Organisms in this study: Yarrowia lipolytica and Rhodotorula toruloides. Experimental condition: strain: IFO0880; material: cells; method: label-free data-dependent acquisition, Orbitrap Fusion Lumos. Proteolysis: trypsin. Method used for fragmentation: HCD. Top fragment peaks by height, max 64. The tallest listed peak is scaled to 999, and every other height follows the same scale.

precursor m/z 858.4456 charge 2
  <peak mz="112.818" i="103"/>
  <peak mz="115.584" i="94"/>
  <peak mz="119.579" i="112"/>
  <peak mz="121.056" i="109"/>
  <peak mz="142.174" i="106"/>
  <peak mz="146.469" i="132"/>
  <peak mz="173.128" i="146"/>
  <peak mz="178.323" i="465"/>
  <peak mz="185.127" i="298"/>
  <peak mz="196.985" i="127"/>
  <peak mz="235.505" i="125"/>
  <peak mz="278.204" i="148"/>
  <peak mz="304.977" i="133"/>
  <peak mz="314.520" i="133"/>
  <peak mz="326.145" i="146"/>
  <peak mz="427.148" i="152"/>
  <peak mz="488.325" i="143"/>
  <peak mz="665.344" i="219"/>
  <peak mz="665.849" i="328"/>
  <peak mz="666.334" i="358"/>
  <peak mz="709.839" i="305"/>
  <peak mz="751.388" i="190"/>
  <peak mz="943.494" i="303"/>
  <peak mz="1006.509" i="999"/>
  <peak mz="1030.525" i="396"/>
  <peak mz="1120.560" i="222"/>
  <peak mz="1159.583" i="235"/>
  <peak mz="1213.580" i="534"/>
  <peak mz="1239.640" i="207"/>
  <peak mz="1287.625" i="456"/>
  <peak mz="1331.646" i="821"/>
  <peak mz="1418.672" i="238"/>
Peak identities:
b2: 185.127
internal PNN: 326.145
y11(2+): 666.334
y12(2+): 709.839
y5: 751.388
y8: 1006.509
y9: 1120.560
y11: 1331.646
y12: 1418.672
ID: LAISPNNPSAWNYLR [good, 90%]
Formula: C78H118N22O22; Calculated mass: 1714.8791 Da; Intensity explained: 42%; Bonds covered: 6 of 14; Neutral mass: 1714.877 Da; Stretches of unproven order: L1-A2, P5-N6, P8-A10, W11-R15